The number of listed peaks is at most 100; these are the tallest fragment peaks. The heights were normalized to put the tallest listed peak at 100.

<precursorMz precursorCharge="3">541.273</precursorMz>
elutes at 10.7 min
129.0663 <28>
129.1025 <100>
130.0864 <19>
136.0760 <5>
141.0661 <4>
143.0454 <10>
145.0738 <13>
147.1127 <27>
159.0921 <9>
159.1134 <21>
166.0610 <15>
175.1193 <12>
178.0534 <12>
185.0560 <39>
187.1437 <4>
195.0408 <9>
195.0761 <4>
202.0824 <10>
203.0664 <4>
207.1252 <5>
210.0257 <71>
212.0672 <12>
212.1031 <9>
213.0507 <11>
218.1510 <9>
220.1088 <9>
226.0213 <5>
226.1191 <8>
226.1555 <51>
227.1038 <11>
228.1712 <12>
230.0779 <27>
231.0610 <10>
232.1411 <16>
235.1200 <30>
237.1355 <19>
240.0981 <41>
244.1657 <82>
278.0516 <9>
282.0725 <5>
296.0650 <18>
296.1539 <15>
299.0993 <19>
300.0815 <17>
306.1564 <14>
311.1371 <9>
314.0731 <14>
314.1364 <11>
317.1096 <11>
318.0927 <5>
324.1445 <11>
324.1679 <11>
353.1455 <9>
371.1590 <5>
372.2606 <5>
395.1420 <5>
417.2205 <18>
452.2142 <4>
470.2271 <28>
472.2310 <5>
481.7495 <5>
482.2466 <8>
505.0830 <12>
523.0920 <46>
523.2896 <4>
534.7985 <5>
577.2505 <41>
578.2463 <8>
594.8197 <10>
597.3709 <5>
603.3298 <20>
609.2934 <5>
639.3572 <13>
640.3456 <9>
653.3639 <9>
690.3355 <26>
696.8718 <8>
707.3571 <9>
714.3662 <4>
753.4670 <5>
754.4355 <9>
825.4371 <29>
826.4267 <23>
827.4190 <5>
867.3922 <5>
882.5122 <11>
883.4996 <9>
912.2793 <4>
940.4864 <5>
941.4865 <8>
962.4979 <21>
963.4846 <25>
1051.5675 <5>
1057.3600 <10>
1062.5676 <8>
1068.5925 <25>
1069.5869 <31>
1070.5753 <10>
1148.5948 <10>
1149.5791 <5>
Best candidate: not identified
Neutral mass: 1620.797 Da

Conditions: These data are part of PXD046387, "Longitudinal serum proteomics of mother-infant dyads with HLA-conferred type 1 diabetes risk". Sample organism: Homo sapiens. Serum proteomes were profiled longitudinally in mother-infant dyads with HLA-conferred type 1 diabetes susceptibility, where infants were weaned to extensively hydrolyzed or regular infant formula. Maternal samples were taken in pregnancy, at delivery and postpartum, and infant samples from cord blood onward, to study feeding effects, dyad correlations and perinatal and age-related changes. Proteins were proteolysed with trypsin. MS2 spectra: HCD, acquired on Q Exactive HF.